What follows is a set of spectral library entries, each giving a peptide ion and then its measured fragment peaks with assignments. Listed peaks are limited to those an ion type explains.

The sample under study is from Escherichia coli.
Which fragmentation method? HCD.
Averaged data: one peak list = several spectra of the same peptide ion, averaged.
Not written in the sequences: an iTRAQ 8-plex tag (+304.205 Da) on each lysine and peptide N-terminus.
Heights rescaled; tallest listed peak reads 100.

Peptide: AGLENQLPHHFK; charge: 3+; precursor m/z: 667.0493
101.072=19 "Imm-Q"
102.056=19 "Imm-E"
110.072=88 "Imm-H"
305.211=43 "tag ion"
368.226=10 "y3 2+"
376.249=20 "b1"
451.318=100 "y1"
546.352=8 "b3"
598.393=13 "y2"
735.440=8 "y3"
917.488=13 "b6"
969.552=8 "y5"
1030.576=11 "b7"
Confidence: 0.99

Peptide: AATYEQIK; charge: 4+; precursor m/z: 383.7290
101.072=20 "Imm-Q"
102.056=20 "Imm-E"
136.077=100 "Imm-Y"
226.160=4 "y1 2+"
305.214=13 "tag ion"
376.249=44 "b1"
419.294=4 "a2"
447.288=21 "b2"
451.319=48 "y1"
530.325=21 "b3-H2O"
548.333=15 "b3"
564.403=8 "y2"
711.397=5 "b4"
Confidence: 0.99

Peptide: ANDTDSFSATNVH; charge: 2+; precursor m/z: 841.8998
110.072=68 "Imm-H"
156.077=100 "y1"
216.098=4 "int(TN)"
235.109=2 "int(SF)"
237.136=2 "y2-H2O"
255.146=14 "y2"
305.211=8 "tag ion"
369.190=6 "y3"
376.248=17 "b1"
470.239=6 "y4"
490.294=3 "b2"
605.321=17 "b3"
706.355=2 "b4"
821.396=15 "b5"
822.387=3 "b5 iso1"
890.419=3 "b6-H2O"
908.425=12 "b6"
1037.473=3 "b7-H2O"
1055.484=7 "b7"
1142.526=2 "b8"
1213.550=3 "b9"
1428.660=4 "b11"
Confidence: 0.99

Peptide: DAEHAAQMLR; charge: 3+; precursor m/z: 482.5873
101.072=7 "Imm-Q"
102.056=8 "Imm-E"
104.054=5 "Imm-M"
110.073=100 "Imm-H"
158.094=4 "y1-NH3"
175.121=17 "y1"
181.110=3 "int(HA-CO)"
200.104=5 "int(AQ)"
209.105=3 "int(HA)"
271.143=4 "int(AAQ)"
271.178=3 "y2-NH3"
305.212=7 "tag ion"
379.194=10 "b4 2+"
413.725=3 "y7 2+"
414.714=4 "b5 2+"
419.248=4 "y3"
420.240=24 "b1"
450.232=2 "b6 2+"
463.285=4 "a2"
491.278=13 "b2"
547.304=3 "y4"
592.328=6 "a3"
618.344=14 "y5"
620.323=20 "b3"
689.383=17 "y6"
826.446=3 "y7"
Confidence: 0.99

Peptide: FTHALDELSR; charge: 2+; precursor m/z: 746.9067
110.072=54 "Imm-H"
158.093=15 "y1-NH3"
175.120=81 "y1"
209.105=13 "int(HA)"
245.126=16 "y2-NH3"
262.153=13 "y2"
305.210=26 "tag ion"
375.237=30 "y3"
424.285=29 "a1"
452.280=81 "b1"
486.269=12 "y4-H2O"
495.273=18 "b6 2+"
504.281=100 "y4"
535.317=18 "b2-H2O"
553.332=16 "b2"
559.795=15 "b7 2+"
619.308=13 "y5"
690.389=14 "b3"
732.396=21 "y6"
737.906=14 "prec-H2O 2+"
738.401=14 "prec-NH3 2+"
761.427=10 "b4"
803.430=44 "y7"
940.490=47 "y8"
1041.539=71 "y9"
Confidence: 0.99

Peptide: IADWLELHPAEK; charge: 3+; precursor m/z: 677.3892
102.056=10 "Imm-E"
110.072=100 "Imm-H"
159.093=15 "Imm-W"
305.211=21 "tag ion"
374.730=6 "y4 2+"
418.296=16 "b1"
434.253=6 "y5-H2O 2+"
451.317=45 "y1"
489.333=6 "b2"
604.362=17 "b3"
651.394=7 "y3"
748.451=32 "y4"
790.445=12 "b4"
903.525=10 "b5"
1032.566=23 "b6"
1145.640=6 "b7"
1146.656=7 "b7 iso1"
Confidence: 0.99